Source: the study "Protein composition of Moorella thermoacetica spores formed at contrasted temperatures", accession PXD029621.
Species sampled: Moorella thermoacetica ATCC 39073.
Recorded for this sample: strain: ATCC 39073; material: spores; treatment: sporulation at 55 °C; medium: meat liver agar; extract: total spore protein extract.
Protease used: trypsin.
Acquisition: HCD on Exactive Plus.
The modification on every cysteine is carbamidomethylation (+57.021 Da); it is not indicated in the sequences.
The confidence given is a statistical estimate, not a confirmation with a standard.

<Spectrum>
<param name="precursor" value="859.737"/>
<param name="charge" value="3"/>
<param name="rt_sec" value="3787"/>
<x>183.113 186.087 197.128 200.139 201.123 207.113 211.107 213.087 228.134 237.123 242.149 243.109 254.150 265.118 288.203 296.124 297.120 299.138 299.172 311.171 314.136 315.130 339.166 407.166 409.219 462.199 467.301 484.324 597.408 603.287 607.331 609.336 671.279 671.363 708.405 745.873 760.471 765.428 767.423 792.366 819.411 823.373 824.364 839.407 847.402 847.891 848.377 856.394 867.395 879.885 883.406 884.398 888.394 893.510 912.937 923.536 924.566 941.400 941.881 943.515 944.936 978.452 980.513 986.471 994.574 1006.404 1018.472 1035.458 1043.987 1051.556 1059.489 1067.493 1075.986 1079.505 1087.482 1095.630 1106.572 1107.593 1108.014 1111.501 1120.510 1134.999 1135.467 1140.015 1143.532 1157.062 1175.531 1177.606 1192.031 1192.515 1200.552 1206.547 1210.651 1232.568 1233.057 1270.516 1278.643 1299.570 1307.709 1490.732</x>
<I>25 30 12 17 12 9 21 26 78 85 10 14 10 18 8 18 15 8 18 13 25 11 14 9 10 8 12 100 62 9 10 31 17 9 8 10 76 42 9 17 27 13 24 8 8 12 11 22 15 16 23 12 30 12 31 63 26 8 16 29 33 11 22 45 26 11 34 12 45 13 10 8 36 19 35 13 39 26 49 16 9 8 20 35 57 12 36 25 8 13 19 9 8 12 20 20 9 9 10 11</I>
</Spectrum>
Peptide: INAGADFIQTQCIFDM[Oxidation]ERFER - 0.99
Modifications: oxidation on M16 | Elemental formula: C111H169N31O36S2 | Backbone bonds with an ion: 10 of 20 | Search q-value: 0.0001 | Measured neutral mass: 2576.189 Da | Order taken from the database: I1-N2, T10-D15, M16-E17, R18-R21
Peak assignments: y4 = 607.33, y6 = 883.41, y12++ = 824.36, y13++ = 888.39, y14++ = 944.94, y15++ = 1018.47, y16++ = 1075.99, y17++ = 1111.50, y18++ = 1140.02, y19++ = 1175.53, b2 = 228.13, b3 = 299.17, y6-CH4SO = 819.41, y12-CH4SO++ = 792.37, y13-CH4SO++ = 856.39, y13-NH3++ = 879.89, y14-CH4SO++ = 912.94, y15-CH4SO++ = 986.47, y16-CH4SO++ = 1043.99, y17-CH4SO++ = 1079.51, y18-CH4SO++ = 1108.01, y19-CH4SO++ = 1143.53, b2-NH3 = 211.11, b4-NH3 = 339.17, b5-H2O = 409.22, a2 = 200.14, internal NAG = 243.11, internal AGAD = 315.13